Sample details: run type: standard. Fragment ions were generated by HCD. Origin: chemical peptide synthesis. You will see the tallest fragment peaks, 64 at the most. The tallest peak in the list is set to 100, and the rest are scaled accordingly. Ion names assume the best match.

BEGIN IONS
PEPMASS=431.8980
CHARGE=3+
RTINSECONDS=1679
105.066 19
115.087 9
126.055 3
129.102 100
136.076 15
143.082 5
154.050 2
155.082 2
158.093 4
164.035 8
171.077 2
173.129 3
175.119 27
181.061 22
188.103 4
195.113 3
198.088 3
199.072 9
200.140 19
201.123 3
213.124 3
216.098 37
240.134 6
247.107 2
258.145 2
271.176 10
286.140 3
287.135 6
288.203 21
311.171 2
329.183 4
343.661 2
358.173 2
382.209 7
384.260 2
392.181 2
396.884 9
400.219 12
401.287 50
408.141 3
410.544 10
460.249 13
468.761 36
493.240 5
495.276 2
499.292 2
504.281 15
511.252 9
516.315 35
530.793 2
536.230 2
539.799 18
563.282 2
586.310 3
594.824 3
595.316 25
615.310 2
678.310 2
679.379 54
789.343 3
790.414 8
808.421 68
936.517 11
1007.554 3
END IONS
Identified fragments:
y1 +R: 175.119
y2 +L: 288.203
y3 +L: 401.287
y4 +D: 516.315
y5 +Y: 679.379
y6 +E: 808.421
y7 +K: 936.517
y7^2: 468.761
y8 +A: 1007.554
y8^2: 504.281
y9^2 +A: 539.799
b2 +SQ: 216.098
b3 +A: 287.135
b4 +A: 358.173
b6 +KE: 615.310
y1-NH3: 158.093
y2-NH3: 271.176
y3-NH3: 384.260
y4-NH3: 499.292
y6-H2O: 790.414
y7-NH3^2: 460.249
y8-H2O^2: 495.276
y9-H2O^2: 530.793
y10-H2O^2: 594.824
y10-NH3^2: 595.316
b2-H2O: 198.088
b2-NH3: 199.072
a2: 188.103
int AA-CO: 115.087
int AA: 143.082
int AK: 200.140
int KE-H2O: 240.134
int KE: 258.145
int AKE-H2O: 311.171
int AKE: 329.183
int YDL: 392.181
int AAKE: 400.219
int EYD: 408.141
imm(Y): 136.076
Peptide: SQAAKEYDLLR
Posterior probability: 99%
Chemical formula: C56H92N16O19
Precursor error: -0.2 ppm
Cleavages seen: 9 of 10
Precursor neutral mass: 1292.672 Da
Stretches of unproven order: S1-Q2